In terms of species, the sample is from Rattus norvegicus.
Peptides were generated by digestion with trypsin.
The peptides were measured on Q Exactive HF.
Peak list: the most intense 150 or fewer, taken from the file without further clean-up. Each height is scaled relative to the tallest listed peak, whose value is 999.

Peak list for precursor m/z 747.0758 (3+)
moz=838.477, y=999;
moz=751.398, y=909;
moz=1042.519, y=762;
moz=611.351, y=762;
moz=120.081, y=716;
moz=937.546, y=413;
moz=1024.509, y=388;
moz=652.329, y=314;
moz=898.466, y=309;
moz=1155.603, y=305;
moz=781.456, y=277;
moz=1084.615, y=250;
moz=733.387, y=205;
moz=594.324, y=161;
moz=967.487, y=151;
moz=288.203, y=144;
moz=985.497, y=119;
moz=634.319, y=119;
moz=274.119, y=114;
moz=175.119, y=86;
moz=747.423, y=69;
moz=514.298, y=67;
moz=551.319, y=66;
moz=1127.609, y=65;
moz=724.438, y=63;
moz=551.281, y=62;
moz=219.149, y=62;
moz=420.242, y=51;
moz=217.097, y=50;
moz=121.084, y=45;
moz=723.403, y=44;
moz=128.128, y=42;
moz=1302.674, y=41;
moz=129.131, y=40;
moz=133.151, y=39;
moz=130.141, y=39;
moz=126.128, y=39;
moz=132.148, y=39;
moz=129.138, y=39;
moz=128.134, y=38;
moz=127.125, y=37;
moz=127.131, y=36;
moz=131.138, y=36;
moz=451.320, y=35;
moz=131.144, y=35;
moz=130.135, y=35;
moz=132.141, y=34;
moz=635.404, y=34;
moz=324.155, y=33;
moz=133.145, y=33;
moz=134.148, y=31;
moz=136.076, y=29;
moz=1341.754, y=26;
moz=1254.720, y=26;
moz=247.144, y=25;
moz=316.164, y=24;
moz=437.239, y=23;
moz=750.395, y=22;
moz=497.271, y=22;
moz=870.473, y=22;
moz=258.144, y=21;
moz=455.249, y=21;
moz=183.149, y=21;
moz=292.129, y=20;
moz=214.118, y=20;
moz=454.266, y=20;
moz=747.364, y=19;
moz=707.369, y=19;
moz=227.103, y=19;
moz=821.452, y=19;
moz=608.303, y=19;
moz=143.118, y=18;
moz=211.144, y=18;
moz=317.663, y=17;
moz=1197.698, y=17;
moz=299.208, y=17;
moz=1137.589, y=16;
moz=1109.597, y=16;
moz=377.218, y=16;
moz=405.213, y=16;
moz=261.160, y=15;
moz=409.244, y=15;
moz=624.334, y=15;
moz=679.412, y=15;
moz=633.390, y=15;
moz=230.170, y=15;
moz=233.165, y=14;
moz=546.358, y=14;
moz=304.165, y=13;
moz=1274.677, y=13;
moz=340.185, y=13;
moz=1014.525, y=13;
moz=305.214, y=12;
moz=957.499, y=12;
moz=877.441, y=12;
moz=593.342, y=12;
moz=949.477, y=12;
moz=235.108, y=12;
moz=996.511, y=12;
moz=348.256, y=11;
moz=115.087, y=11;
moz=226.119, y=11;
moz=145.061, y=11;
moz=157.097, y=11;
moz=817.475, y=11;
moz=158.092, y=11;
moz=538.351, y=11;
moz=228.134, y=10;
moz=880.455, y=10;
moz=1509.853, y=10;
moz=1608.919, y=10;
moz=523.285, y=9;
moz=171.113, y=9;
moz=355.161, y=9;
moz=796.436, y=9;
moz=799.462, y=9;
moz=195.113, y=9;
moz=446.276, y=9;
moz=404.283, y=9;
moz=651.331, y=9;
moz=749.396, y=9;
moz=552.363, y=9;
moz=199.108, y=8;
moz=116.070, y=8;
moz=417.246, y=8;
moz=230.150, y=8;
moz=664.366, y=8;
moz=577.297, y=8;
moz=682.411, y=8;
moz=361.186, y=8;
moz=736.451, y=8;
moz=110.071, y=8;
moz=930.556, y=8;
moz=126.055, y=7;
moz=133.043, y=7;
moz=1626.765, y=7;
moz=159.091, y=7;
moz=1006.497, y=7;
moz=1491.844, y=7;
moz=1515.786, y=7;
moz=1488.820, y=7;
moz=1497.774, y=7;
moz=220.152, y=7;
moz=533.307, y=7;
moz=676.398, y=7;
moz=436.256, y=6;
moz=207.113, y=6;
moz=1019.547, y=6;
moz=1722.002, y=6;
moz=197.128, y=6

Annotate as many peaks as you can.
- y1, 175.119
- y2, 288.203
- y3, 417.246
- y4, 514.298
- y5, 611.351
- y6, 724.438
- y7, 781.456
- y8, 838.477
- y9, 937.546
- y10, 1084.615
- y11, 1197.698
- y12, 1254.720
- y13, 1341.754
- y14, 1488.820
- b1, 420.242
- b2, 551.281
- b3, 652.329
- b4, 751.398
- b5, 898.466
- b6, 985.497
- b7, 1042.519
- b8, 1155.603
- b9, 1302.674
- b12, 1515.786
- y1-NH3, 158.092
- y4-NH3, 497.271
- y5-H2O, 593.342
- y5-NH3, 594.324
- y8-NH3, 821.452
- b3-H2O, 634.319
- b4-H2O, 733.387
- b5-H2O, 880.455
- b6-H2O, 967.487
- b7-H2O, 1024.509
- b8-H2O, 1137.589
- b12-H2O, 1497.774
- a2, 523.285
- a3, 624.334
- a4, 723.403
- a5, 870.473
- a6, 957.499
- a7, 1014.525
- a8, 1127.609
- a9, 1274.677
- int GL-CO, 143.118
- int SG, 145.061
- int VG, 157.097
- int GL, 171.113
- int LP-CO, 183.149
- int PP, 195.113
- int PE-CO, 199.108
- int FS-CO, 207.113
- int LP, 211.144
- int VGG, 214.118
- int FS-H2O, 217.097
- int VF-CO, 219.149
- int PE, 227.103
- int GGL, 228.134
- int LF-CO, 233.165
- int FS, 235.108
- int VF, 247.144
- int SGL, 258.144
- int LF, 261.160
- int FSG-H2O, 274.119
- int FSG, 292.129
- int FVG, 304.165
- int PPE, 324.155
- int PEL, 340.185
- int FVGG, 361.186
- int FSGL, 405.213
- int LPPE, 437.239
- imm F, 120.081
- whole tag, 305.214
- reporter ion, 126.128
- reporter ion, 127.125
- reporter ion, 127.131
- reporter ion, 128.128
- reporter ion, 128.134
- reporter ion, 129.131
- reporter ion, 129.138
- reporter ion, 130.135
- reporter ion, 130.141
- reporter ion, 131.138
- reporter ion, 131.144
- reporter ion, 132.141
- reporter ion, 132.148
- reporter ion, 133.145
- reporter ion, 133.151
- reporter ion, 134.148
- imm F+i, 121.084
- int VF-CO+i, 220.152

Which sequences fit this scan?
#1 (+304.21)-DMTVFSGLFVGGLPPELR 99%

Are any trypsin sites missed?
None were missed.

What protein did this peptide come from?
Neurexin-1 (Nrxn1, Q63372), residues 146 to 163.

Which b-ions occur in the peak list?
b1, b2, b3, b4, b5, b6, b7, b8, b9 and b12.